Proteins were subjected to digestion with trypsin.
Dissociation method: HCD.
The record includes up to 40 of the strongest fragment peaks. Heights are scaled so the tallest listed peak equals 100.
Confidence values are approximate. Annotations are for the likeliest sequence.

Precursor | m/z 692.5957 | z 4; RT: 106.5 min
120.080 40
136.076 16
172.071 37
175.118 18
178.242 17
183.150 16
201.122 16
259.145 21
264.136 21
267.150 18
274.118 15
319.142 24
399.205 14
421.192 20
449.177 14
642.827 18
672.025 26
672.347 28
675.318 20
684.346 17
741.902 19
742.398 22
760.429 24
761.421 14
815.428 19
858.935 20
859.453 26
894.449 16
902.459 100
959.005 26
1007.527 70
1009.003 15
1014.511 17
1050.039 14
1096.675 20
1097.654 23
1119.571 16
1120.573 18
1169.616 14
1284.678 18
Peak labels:
* 120.080 = Imm-F
* 136.076 = Imm-Y
* 172.071 = b2
* 175.118 = y1
* 201.122 = int(IS)
* 319.142 = b3
* 399.205 = y3
* 449.177 = b4-NH3
* 642.827 = y10++
* 672.025 = y17+++
* 741.902 = y12++
* 742.398 = y12++ M+1
* 815.428 = y13++
* 858.935 = y14++
* 902.459 = y15++
* 959.005 = y16++
* 1007.527 = y17++
* 1169.616 = y9
Candidates:
1. GNFFSSNPISSFVVDTYKQLHSHR [near certain, 99%]
Mods: none
Chemical formula: C125H183N35O37
Calculated mass: 2766.3514 Da
Intensity explained: 56%
Bond coverage: 12 of 23
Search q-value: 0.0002
Order not fixed by the main ion series: G1-N2, F4-N7, T16-H21, S22-H23